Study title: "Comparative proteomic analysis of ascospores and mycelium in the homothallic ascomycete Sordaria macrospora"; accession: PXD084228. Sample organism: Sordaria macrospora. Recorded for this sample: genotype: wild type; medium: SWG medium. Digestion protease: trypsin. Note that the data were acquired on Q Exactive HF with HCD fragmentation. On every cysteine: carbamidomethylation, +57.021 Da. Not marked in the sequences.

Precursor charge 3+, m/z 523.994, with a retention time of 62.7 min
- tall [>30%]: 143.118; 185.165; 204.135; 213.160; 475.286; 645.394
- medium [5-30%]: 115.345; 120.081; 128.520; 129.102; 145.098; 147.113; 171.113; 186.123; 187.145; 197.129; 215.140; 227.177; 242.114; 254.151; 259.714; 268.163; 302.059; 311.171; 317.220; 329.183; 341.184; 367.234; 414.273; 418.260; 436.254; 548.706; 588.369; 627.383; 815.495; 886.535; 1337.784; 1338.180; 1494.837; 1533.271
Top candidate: VIITASVAGLGIGTIGK (99%)
Monoisotopic mass: 1568.9501 Da | Explained intensity: 75% | Bond coverage: 10 of 16 | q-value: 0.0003 | Protein's organism: Sordaria macrospora | Precursor neutral mass: 1568.960 Da
Assigned peaks:
147.113	y1
204.135	y2
317.220	y3
418.260	y4
475.286	y5
588.369	y6
645.394	y7
815.495	y9
886.535	y10
213.160	b2
129.102	y1-H2O
186.123	y2-H2O
627.383	y7-H2O
185.165	a2
143.118	int. VA-CO
171.113	int. VA
187.145	int. IT-CO
197.129	int. IT-H2O
215.140	int. IT
227.177	int. II
329.183	int. ASVA